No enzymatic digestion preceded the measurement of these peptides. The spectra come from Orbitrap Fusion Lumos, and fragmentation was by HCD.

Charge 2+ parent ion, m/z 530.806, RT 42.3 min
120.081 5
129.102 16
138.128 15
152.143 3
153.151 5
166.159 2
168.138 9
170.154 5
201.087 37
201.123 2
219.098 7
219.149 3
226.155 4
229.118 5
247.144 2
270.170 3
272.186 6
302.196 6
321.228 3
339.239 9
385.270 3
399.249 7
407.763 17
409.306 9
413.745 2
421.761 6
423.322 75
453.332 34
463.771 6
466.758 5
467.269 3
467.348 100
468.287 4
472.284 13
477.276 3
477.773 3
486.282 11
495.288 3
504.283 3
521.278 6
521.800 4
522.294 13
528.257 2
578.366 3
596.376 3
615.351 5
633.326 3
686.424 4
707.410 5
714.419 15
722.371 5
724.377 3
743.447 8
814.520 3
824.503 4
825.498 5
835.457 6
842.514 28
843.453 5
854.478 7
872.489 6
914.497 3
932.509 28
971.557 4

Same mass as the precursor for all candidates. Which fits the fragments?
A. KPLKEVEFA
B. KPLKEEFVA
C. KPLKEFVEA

Best fit: C
Matching the b and y ions to the spectrum gives 10 for A, 10 for B and 13 for C.

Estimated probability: 99%
Assigned peaks: {"120.081": "imm F", "201.087": "y2-H2O", "219.098": "y2", "226.155": "b2", "321.228": "b3-H2O", "339.239": "b3", "421.761": "b7++", "466.758": "y8++", "477.276": "b8-H2O++", "477.773": "b8-NH3++", "486.282": "b8++", "504.283": "int. KEFV", "521.800": "precursor-H2O++", "522.294": "precursor-NH3++", "578.366": "b5-H2O", "596.376": "b5", "615.351": "int. PLKEF", "714.419": "int. PLKEFV", "722.371": "y6", "743.447": "b6", "814.520": "a7", "824.503": "b7-H2O", "835.457": "y7", "842.514": "b7", "914.497": "y8-H2O", "932.509": "y8", "971.557": "b8"}